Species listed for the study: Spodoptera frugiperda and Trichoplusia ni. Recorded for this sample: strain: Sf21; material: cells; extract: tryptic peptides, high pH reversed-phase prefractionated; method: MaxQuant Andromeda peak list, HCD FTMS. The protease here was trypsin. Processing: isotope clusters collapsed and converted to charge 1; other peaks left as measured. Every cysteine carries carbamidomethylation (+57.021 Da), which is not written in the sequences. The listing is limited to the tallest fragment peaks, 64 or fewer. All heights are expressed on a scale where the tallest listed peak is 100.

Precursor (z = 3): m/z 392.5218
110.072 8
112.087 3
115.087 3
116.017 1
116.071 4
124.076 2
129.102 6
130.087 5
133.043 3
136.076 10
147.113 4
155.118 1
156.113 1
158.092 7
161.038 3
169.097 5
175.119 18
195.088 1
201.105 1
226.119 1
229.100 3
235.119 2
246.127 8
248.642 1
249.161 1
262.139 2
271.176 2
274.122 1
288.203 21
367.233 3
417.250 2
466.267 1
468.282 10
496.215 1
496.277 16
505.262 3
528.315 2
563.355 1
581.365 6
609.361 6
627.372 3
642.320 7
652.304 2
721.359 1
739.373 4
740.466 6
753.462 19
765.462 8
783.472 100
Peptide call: CIYPHGSVDK
Probability: 0.95
Theoretical neutral mass: 1174.5441 Da; Matched intensity: 19%; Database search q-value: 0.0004; Measured neutral mass: 1174.544 Da; Termini: one end was not made by the enzyme
Ion assignments: 147.113 -> y1 +K; 262.139 -> y2 +D; 505.262 -> y5 +GSV; 642.320 -> y6 +H; 739.373 -> y7 +P; 274.122 -> b2 +CI; 129.102 -> y1-H2O; 130.087 -> y1-NH3; 721.359 -> y7-H2O; 133.043 -> a1; 246.127 -> a2; 110.072 -> imm. H; 136.076 -> imm. Y